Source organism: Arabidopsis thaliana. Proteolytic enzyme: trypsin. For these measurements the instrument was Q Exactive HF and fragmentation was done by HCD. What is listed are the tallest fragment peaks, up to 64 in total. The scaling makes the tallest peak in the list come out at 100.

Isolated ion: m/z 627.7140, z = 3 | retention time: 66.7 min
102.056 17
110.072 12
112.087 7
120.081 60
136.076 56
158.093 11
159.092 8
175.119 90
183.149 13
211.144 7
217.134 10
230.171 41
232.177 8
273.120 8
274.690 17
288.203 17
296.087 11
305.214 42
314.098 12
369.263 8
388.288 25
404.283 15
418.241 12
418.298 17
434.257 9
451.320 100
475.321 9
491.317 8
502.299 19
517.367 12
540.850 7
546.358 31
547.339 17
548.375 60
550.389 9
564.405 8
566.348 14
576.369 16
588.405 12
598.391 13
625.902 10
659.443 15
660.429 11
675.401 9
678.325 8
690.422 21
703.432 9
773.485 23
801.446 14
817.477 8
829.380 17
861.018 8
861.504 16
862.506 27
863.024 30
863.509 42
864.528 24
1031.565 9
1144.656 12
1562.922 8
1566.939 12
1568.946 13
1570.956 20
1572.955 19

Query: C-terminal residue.
The residue is arginine (R).

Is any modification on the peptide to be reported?
Yes. What should be reported: a TMTpro tag on the N-terminus and a TMTpro tag on K1.

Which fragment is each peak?
175.12: y1 +R, 502.30: y4 +VID, 801.45: y7 +AVE, 369.26: b1++ +(tmtpro)-K(tmtpro), 540.85: b4++ +LTE, 576.37: b5++ +A, 625.90: b6++ +V, 690.42: b7++ +E, 158.09: y1-NH3, 273.12: y2-NH3, 102.06: immonium E, 112.09: immonium R-NH3, 305.21: whole tag

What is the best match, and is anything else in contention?
(tmtpro)-K(tmtpro)LTEAVEVIDR
ID confidence: 99%

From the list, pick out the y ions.
y1, y4 and y7.

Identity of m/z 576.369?
The ion at m/z 576.369 is b5++, corresponding to the first 5 residues (KLTEA), charge 2+.